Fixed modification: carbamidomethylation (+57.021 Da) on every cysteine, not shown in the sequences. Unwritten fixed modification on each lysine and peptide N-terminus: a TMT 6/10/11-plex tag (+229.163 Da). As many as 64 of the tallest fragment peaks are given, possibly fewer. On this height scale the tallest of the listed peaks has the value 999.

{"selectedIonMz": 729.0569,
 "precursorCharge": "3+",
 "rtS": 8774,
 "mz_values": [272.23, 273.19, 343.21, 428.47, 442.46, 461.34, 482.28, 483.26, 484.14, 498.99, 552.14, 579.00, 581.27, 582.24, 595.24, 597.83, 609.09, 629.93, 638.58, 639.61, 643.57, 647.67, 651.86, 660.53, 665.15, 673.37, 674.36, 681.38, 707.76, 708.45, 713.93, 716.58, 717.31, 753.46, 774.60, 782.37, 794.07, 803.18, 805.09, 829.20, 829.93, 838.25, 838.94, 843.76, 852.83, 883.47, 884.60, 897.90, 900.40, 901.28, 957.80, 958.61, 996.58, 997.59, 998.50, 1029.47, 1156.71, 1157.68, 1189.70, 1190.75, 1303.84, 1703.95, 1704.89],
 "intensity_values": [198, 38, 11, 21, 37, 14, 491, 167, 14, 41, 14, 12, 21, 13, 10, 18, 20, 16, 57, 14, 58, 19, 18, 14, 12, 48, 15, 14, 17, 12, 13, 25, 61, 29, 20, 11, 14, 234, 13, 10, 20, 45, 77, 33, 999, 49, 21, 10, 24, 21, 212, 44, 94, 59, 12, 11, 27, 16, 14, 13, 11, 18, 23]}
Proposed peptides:
1) ISENPILCEFDGVPIPR: 0.99
Molecular formula: C95[13C]4H158N23[15N]O29S
Precursor error: +1.7 ppm
Cleavages seen: 10 of 16
Observed mass: 2184.149 Da
Residues the ladder does not order: I1-N4, P5-I6, P14-I15, P16-R17
Fragment matches:
272.23  y2
482.28  y4
483.26  y4 13C
498.99  b7 2+
581.27  y5
638.58  y6
639.61  y6 13C
673.37  b4
674.36  b4 13C
753.46  y7
803.18  b12 2+
852.83  b13 2+
883.47  b6
884.60  b6 13C
900.40  y8
957.80  b15 2+
996.58  b7
997.59  b7 13C
1156.71  b8
1157.68  b8 13C

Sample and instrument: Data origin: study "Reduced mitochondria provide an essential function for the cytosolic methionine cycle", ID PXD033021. Taxon: Paratrimastix pyriformis. Sample details: material: cells; tmt channels: differential centrifugation subcellular fractions (LOPIT). The peptides come from proteins digested with trypsin. For these measurements the instrument was Orbitrap Fusion and fragmentation was done by CID. Fragment tolerance: 0.5 m/z.